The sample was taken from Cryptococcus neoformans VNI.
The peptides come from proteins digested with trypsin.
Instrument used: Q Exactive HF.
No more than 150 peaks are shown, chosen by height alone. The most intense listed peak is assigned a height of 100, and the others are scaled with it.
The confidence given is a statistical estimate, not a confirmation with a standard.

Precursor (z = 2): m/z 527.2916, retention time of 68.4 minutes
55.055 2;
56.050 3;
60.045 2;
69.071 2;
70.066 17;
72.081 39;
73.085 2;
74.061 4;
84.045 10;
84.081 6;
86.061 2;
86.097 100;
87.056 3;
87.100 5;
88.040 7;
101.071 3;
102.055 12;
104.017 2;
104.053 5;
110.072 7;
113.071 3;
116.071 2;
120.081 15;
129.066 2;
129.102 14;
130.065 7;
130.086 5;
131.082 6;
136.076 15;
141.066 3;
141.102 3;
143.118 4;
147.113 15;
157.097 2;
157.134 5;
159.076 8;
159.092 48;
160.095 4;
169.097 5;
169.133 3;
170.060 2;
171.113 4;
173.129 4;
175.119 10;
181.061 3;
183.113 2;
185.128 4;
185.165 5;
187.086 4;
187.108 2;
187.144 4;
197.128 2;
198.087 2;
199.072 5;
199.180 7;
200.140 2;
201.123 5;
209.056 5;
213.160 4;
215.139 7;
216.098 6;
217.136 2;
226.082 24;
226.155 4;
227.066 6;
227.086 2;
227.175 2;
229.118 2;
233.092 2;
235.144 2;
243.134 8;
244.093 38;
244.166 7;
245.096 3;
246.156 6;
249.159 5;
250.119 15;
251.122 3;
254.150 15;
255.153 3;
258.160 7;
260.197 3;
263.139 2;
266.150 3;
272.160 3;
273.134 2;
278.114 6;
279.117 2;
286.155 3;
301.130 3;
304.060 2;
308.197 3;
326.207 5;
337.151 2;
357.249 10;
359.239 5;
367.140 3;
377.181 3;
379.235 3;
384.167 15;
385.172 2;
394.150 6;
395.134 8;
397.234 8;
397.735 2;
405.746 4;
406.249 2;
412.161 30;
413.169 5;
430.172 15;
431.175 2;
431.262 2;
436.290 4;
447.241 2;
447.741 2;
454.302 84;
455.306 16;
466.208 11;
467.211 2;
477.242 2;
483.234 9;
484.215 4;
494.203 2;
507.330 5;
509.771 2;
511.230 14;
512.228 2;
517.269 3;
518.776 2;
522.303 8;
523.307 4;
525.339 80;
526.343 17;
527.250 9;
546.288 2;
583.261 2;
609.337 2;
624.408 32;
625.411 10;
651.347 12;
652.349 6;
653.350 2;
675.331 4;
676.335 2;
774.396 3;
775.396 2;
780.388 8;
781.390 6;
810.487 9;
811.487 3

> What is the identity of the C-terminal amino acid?
Lysine, written K.

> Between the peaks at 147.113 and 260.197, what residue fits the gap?
Gap 113.084: leucine or isoleucine (L/I), residue mass 113.084.

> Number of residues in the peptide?
9 amino acid residues.

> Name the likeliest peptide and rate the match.
ENWVAPPLK [99%]

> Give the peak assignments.
70.066 = immonium P, 72.081 = immonium V, 73.085 = immonium V iso1, 84.045 = immonium E-H2O, 84.081 = immonium K-NH3, 86.097 = immonium L/I, 87.056 = immonium N, 87.100 = immonium L/I iso1, 102.055 = a1, 129.102 = y1-H2O, 130.086 = y1-NH3, 141.102 = int. AP-CO, 143.118 = int. VA-CO, 147.113 = y1, 159.092 = immonium W, 160.095 = immonium W iso1, 169.097 = int. AP, 171.113 = int. VA, 216.098 = a2, 226.082 = b2-H2O, 227.066 = b2-NH3, 227.086 = b2-H2O iso1, 244.093 = b2, 245.096 = b2 iso1, 258.160 = int. WV-CO, 260.197 = y2, 266.150 = int. APP, 273.134 = int. NW-CO, 286.155 = int. WV, 301.130 = int. NW, 308.197 = int. PPL, 357.249 = y3, 379.235 = int. APPL, 397.234 = y7-NH3^2, 397.735 = y7-NH3^2 iso1, 405.746 = y7^2, 406.249 = y7^2 iso1, 412.161 = b3-H2O, 430.172 = b3, 431.175 = b3 iso1, 436.290 = y4-H2O, 454.302 = y4, 455.306 = y4 iso1, 511.230 = b4-H2O, 512.228 = b4-H2O iso1, 518.776 = parent-NH3^2, 525.339 = y5, 526.343 = y5 iso1, 624.408 = y6, 625.411 = y6 iso1, 810.487 = y7, 811.487 = y7 iso1
Probably mixed in: GTIEEYLAR [z=2] - 159.076 = b2, 175.119 = y1, 246.156 = y2, 272.160 = b3, 359.239 = y3, 522.303 = y4, 651.347 = y5, 780.388 = y6